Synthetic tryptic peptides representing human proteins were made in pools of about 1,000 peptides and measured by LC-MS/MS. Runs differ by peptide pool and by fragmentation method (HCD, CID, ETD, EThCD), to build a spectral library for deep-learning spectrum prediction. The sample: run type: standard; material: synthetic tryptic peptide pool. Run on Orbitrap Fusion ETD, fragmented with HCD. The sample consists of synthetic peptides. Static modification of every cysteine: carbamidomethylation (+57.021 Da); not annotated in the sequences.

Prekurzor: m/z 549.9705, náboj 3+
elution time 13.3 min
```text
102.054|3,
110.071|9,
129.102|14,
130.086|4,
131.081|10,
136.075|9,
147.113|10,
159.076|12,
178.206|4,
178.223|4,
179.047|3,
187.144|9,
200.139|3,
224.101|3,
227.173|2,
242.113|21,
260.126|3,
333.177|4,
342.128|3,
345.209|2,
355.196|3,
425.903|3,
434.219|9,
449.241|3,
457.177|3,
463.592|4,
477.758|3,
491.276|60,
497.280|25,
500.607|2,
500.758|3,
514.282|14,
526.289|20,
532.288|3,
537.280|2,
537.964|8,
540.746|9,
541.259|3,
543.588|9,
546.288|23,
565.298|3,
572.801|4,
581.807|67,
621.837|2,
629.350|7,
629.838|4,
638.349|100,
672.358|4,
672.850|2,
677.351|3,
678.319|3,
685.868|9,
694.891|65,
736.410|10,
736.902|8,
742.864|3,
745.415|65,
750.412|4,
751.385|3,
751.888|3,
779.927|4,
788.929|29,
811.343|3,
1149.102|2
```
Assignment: ASTLLAHQRVHTGEK, probability 0.99
Precursor mass error: +2.7 ppm | Precursor neutral mass: 1646.890 Da | Order not shown by the fragments: Q8-H11, G13-E14
Fragment matches:
102.054 → immonium E
110.071 → immonium H
129.102 → y(1)-H2O
130.086 → y(1)-NH3
131.081 → a(2)
147.113 → y(1)
159.076 → b(2)
227.173 → internal LL
242.113 → b(3)-H2O
260.126 → b(3)
333.177 → y(3)
355.196 → b(4)-H2O
434.219 → y(4)
463.592 → y(12)+++
477.758 → y(8)++
497.280 → y(13)+++
526.289 → y(14)+++
537.280 → y(9)-H2O++
546.288 → y(9)++
572.801 → y(10)-H2O++
581.807 → y(10)++
629.350 → y(11)-H2O++
629.838 → y(11)-NH3++
638.349 → y(11)++
694.891 → y(12)++
736.410 → y(13)-H2O++
736.902 → y(13)-NH3++
745.415 → y(13)++
779.927 → y(14)-H2O++
788.929 → y(14)++